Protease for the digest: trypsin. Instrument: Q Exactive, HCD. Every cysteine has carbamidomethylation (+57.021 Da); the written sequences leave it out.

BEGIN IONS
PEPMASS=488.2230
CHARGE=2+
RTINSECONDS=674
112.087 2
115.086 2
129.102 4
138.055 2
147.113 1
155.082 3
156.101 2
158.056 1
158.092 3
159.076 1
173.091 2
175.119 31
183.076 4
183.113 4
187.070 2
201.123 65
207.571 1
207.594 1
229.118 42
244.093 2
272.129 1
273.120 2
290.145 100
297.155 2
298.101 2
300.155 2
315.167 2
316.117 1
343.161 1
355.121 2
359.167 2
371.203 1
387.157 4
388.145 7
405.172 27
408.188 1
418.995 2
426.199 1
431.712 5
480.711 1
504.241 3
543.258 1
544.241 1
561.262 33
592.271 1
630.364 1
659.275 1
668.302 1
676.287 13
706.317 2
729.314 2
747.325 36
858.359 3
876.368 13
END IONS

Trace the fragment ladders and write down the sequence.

From precursor m/z 488.2230 and charge 2+, the neutral mass comes to 974.431 Da.

y series read C-terminus first; origin at water plus a proton (19.018):
y1 175.119: +156.101 = R
y2 290.145: +115.026 = D
y3 405.172: +115.027 = perhaps D
y4 504.241: +99.069 = V
y5 561.262: +57.021 = G
y6 676.287: +115.025 = D
y7 747.325: +71.038 = A
y8 876.368: +129.043 = E
From: last y ion; to: whole peptide (MH+); difference: 99.07 = V

b ions read from the N-terminal end; the starting point is a proton (1.007):
b2 229.118: +228.111 = a gap that fits D + L/I, or E + V, or M + P (order open)
b3 300.155: +71.037 = A

From these steps alone: VEADGV<gap 115.027>DR.

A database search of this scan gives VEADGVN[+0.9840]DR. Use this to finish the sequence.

115.027 = N[+0.9840] (calculated 115.027)
Its calculated mass is 974.431 Da, and the precursor gives 974.431.

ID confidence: 0.99
What each peak is: 112.087 R-NH3 immonium | 158.092 y1-NH3 | 159.076 int(AD-CO) | 175.119 y1 | 187.070 int(AD) | 201.123 a2 | 229.118 b2 | 244.093 int(ADG) | 272.129 y5-H2O++ | 273.120 y2-NH3 | 290.145 y2 | 300.155 b3 | 343.161 int(ADGV) | 387.157 y3-H2O | 388.145 y3-NH3 | 405.172 y3 | 504.241 y4 | 561.262 y5 | 676.287 y6 | 729.314 y7-H2O | 747.325 y7 | 858.359 y8-H2O | 876.368 y8